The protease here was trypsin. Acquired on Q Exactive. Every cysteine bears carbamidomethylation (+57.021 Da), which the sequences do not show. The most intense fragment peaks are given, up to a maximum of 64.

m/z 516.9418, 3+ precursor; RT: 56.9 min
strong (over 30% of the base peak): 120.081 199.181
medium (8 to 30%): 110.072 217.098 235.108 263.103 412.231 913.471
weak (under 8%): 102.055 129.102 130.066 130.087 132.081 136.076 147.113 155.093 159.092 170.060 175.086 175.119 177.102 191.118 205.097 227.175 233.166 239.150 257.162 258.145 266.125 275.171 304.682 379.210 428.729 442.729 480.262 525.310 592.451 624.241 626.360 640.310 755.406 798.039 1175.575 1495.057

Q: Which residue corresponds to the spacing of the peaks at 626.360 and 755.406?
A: The residue matching the gap of 129.046 is glutamate (E), residue mass 129.043.

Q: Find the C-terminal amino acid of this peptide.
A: Lysine [K].

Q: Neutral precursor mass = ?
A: First m/z − 1.00728, then × 3: 1547.804 Da.

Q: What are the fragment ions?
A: 147.113 = y1 | 275.171 = y2 | 412.231 = y3 | 525.310 = y4 | 626.360 = y5 | 755.406 = y6 | 428.729 = y7++ | 913.471 = y8 | 1175.575 = y10 | 227.175 = b2 | 129.102 = y1-H2O | 130.087 = y1-NH3 | 257.162 = y2-H2O | 258.145 = y2-NH3 | 304.682 = y5-H2O++ | 199.181 = a2 | 177.102 = internal-FG-CO | 205.097 = internal-FG | 235.108 = internal-FD-CO | 263.103 = internal-FD | 266.125 = internal-HQ | 379.210 = internal-LHQ | 102.055 = E immonium | 110.072 = H immonium | 120.081 = F immonium

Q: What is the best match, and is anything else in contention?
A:
1) LIFDFGTETLHQK (secure, 99%)

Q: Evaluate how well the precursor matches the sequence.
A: Using the theoretical m/z of 516.9401, one obtains an error of +3.3 ppm.

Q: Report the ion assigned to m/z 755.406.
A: The identity of the m/z 755.406 peak is y6: the last 6 residues (ETLHQK), charge 1+.

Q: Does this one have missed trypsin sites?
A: No, none.